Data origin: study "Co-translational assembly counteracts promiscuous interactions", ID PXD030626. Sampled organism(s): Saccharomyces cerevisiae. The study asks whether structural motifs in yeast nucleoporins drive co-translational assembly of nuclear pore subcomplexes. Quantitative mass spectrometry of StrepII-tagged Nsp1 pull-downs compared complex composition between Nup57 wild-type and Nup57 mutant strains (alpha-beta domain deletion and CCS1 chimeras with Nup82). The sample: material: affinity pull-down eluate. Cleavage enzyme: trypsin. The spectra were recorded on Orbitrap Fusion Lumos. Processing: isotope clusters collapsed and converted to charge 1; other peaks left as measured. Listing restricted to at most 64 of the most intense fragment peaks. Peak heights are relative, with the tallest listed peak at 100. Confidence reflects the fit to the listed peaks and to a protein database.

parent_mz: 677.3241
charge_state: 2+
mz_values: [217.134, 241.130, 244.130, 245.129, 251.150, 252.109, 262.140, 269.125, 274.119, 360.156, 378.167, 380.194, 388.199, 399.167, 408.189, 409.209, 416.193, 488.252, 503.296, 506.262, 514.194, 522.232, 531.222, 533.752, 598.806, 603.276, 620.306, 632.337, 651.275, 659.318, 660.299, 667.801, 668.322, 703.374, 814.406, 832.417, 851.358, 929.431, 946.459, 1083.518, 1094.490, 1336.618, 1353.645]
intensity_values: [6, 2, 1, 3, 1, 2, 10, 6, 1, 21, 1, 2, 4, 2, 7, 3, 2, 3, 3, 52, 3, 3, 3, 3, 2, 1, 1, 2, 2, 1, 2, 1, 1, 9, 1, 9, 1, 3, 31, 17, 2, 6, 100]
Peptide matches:
- (fo)-EIHNEAESQLR, probability 0.85
- something unlisted, probability 0.15
Elemental formula: C55H88N18O22
Calculated monoisotopic mass: 1352.6321 Da
Error: +1.2 ppm
Protein match: Fatty acid synthase subunit alpha (FAS2, P19097)
Protein positions: 1492-1502
Organism: Saccharomyces cerevisiae
Residues the ladder does not order: S8-R11
Annotation: parent at 1353.645, y_8 at 946.459, y_9 at 1083.518, y_6 at 703.374, y_7 at 832.417, b_3 at 408.189, y_4 at 503.296, y_8-NH3 at 929.431, y_9-NH3^2 at 533.752, b_4 at 522.232, b_5 at 651.275, y_5 at 632.337, a_3 at 380.194, y_10^2 at 598.806, b_7 at 851.358, parent-H2O^2 at 668.322, y_7-H2O at 814.406